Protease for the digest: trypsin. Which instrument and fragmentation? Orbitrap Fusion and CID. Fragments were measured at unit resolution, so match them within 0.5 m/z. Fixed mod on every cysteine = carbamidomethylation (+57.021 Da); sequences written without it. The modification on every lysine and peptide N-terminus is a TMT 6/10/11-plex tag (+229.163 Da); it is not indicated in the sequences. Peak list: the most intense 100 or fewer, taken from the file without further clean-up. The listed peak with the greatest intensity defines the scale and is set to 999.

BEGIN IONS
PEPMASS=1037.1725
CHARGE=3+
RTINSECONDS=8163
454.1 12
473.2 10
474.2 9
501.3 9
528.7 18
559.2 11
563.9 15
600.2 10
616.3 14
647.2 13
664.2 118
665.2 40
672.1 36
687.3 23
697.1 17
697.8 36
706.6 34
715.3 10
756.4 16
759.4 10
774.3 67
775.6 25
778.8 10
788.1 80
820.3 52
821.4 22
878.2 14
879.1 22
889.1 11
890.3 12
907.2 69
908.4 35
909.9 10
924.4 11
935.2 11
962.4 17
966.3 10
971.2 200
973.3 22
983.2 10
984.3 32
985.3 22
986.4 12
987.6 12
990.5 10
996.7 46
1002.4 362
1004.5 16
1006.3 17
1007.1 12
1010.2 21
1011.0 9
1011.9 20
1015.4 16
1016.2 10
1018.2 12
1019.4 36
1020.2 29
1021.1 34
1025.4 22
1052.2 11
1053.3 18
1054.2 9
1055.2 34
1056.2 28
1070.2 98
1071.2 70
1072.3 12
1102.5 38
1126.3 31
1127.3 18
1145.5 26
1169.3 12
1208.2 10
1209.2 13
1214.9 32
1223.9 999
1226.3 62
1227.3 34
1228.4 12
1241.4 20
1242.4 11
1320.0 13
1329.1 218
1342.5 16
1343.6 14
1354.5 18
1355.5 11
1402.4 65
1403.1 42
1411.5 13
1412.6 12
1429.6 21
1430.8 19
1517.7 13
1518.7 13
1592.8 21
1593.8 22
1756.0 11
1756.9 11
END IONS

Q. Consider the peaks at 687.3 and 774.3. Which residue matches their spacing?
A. gap=87.0; residue=serine (S); residue mass=87.0

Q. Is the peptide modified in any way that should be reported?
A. Yes, it is modified: oxidation on M24.

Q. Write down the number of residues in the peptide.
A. Residues: 27.

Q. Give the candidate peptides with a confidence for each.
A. TGLDASPLAADTSYYQGVYSRPIM[+15.9949]NSS
Posterior probability: 0.99

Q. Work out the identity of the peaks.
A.
664.2 y(6)+
820.3 y(7)+
907.2 y(8)+
1070.2 y(9)+
1226.3 y(11)+
687.3 b(5)+
774.3 b(6)+
984.3 b(8)+
1126.3 b(10)+
1241.4 b(11)+
1429.6 b(13)+
971.2 b(17)++
1145.5 b(20)++
1223.9 b(21)++
1329.1 b(23)++
788.1 b(14)-H2O++ or b(14)-NH3++
665.2 y(6)+ 13C
821.4 y(7)+ 13C
908.4 y(8)+ 13C
985.3 b(8)+ 13C
1071.2 y(9)+ 13C
1127.3 b(10)+ 13C
1227.3 y(11)+ 13C
1242.4 b(11)+ 13C
1430.8 b(13)+ 13C